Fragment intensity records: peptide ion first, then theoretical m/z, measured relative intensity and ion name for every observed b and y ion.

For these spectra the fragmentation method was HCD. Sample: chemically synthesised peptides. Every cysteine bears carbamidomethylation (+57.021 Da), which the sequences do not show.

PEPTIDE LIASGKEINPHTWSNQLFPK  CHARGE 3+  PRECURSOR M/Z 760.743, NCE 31
244.166;100 y2
227.175;50 b2
147.113;34 y1
1019.531;33 y8
391.234;25 y3
1027.526;24 y18++
1019.031;20 b18++
1120.579;20 y9
833.452;19 y7
888.955;17 b16++
948.492;16 y16++
926.531;16 b9
992.008;15 y17++
677.849;12 y11++
791.412;12 y13++
298.213;12 b3
945.497;10 b17++
1354.690;9 y11
385.245;8 b4
631.349;8 b12++
629.322;8 y10++

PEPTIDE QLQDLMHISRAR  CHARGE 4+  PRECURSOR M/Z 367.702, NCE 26
370.220;100 y6++
435.740;82 y7++
301.690;29 y5++
549.795;25 y9++
492.282;22 y8++
328.524;16 y8+++
247.149;14 y6+++
366.866;12 y9+++
290.829;10 y7+++
613.825;10 y10++
175.119;8 y1
245.148;6 y4++
489.289;5 y4
602.373;4 y5
242.150;3 b2
246.156;1 y2

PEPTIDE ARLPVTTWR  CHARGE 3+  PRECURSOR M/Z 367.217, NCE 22
563.294;100 y4
341.230;83 b3
462.246;44 y3
537.351;40 b5
219.645;16 b4++
319.703;12 b6++
282.150;10 y4++
231.627;5 y3++
638.398;5 b6
438.282;4 b4
175.119;4 y1
228.146;4 b2
662.362;4 y5
269.179;2 b5++
171.118;1 b3++

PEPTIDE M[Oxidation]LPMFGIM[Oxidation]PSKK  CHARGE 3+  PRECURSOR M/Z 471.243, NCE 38
459.293;100 y4
606.328;23 y5
261.127;19 b2
275.208;19 y2
923.502;18 y8
147.113;17 y1
362.240;17 y3
776.433;16 y7
693.310;10 b6
230.150;9 y4++
358.180;7 b3
1054.542;6 y9
462.255;6 y8++
303.668;4 y5++
489.220;4 b4
576.301;4 y10++
719.412;4 y6
388.720;2 y7++
806.394;2 b7
527.775;1 y9++
360.210;1 y6++

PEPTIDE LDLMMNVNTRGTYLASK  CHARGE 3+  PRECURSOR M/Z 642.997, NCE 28
727.875;100 y13++
793.395;79 y14++
849.937;62 y15++
907.450;42 y16++
662.354;29 y12++
229.118;29 b2
342.202;21 b3
147.113;10 y1
605.333;9 y11++
234.145;8 y2
555.799;7 y10++
305.182;4 y3
1110.590;4 y10
473.243;1 b4

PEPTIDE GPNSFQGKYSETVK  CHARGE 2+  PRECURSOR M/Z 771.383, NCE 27
911.483;100 y8
1039.542;79 y9
147.113;59 y1
1186.610;54 y10
726.367;52 y6
347.229;50 y3
742.873;42 y13++
1395.654;39 b13
356.156;38 b4
1273.642;35 y11
246.181;35 y2
631.283;33 b6
563.304;31 y5
503.225;31 b5
1195.538;28 b11
637.325;27 y11++
648.796;26 b12++
694.346;24 y12++
155.081;23 b2
816.400;22 b8
269.124;21 b3
476.271;16 y4
593.809;13 y10++
979.463;13 b9
1066.495;11 b10

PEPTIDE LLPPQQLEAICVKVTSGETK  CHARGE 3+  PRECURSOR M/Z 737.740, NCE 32
993.022;100 y18++
944.496;53 y17++
248.160;44 y2
721.373;39 y7
227.175;30 b2
622.304;30 y6
147.113;28 y1
849.468;27 y8
324.228;23 b3
1108.567;18 y10
948.536;17 y9
767.911;15 y14++
895.969;8 y16++
646.848;7 y12++
425.237;7 y8++
831.940;7 y15++
711.369;7 y13++
521.257;6 y5
554.787;6 y10++

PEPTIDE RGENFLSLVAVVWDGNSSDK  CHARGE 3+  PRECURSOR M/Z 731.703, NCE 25
908.374;100 y8
544.298;83 b10++
508.780;70 b9++
1007.443;52 y9
593.833;46 b11++
1087.589;38 b10
722.295;37 y7
917.484;34 b8
607.268;24 y6
1106.511;24 y10
1177.548;20 y11
1186.658;19 b11
1016.552;16 b9
459.246;14 b8++
643.367;10 b12++
804.400;10 b7
504.225;10 y9++
1285.726;9 b12
717.368;7 b6
454.691;6 y8++
402.704;4 b7++
550.247;4 y5
436.204;4 y4
262.140;3 y2
147.113;3 y1
604.284;3 b5
553.759;3 y10++
349.172;3 y3
736.406;3 b13++
1276.617;3 y12
922.968;2 b17++
589.278;1 y11++
457.215;1 b4
638.812;1 y12++
359.188;1 b6++